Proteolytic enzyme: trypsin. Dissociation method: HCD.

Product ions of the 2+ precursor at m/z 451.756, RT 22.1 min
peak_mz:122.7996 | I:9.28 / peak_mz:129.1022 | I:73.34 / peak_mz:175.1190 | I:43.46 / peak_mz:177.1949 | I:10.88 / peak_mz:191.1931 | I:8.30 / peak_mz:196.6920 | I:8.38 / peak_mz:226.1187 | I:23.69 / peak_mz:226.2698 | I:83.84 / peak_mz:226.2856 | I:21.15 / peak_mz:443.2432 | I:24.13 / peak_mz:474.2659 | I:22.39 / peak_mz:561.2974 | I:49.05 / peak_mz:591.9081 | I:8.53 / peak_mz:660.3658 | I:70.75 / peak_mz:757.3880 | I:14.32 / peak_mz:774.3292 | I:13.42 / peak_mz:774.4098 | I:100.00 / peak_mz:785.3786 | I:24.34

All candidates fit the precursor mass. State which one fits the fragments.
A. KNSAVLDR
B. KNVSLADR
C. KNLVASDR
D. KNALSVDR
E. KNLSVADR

Option: B; peptide: KNVSLADR. b and y ions that find a matching peak: 3 for A, 5 for B, 3 for C, 3 for D and 3 for E.

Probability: 0.99
Interpreted peaks: 774.4098 y7, 660.3658 y6, 561.2974 y5, 175.1190 y1, 443.2432 precursor-17(2+), 226.1187 b2-17, 474.2659 y4, 757.3880 y7-17